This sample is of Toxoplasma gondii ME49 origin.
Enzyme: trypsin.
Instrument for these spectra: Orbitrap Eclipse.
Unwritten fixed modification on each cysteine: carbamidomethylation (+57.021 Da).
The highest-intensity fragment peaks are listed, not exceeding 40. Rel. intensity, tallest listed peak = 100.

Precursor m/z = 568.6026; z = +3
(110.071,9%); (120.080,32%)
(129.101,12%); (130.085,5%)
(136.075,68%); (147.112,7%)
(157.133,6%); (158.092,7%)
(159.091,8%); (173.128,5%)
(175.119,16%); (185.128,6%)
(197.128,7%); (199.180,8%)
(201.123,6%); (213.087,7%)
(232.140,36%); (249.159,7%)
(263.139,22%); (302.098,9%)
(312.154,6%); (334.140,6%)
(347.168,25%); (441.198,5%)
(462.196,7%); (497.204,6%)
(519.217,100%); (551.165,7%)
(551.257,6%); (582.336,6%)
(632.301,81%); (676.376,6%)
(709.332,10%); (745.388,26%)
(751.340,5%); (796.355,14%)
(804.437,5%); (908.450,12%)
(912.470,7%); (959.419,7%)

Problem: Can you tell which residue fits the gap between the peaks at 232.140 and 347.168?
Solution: The gap is 115.028, which matches aspartate (D), residue mass 115.027.

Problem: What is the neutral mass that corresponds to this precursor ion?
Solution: With 1.00728 as the proton mass, (m/z − 1.00728) × 3 = 1702.786 Da.

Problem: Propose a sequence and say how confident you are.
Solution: LADDAFYYILGDDGR (confident)

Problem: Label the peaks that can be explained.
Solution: [(519.217, "y5"), (632.301, "y6"), (136.075, "Y immonium"), (232.140, "y2"), (120.080, "F immonium"), (745.388, "y7"), (347.168, "y3"), (175.119, "y1"), (796.355, "b7"), (908.450, "y8"), (302.098, "internal ADD"), (959.419, "b8"), (462.196, "y4"), (158.092, "y1-NH3"), (157.133, "a2"), (185.128, "b2"), (334.140, "internal DAF"), (497.204, "internal DAFY"), (751.340, "y13-H2O++")]

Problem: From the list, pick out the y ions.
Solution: y1, y2, y3, y4, y5, y6, y7 and y8.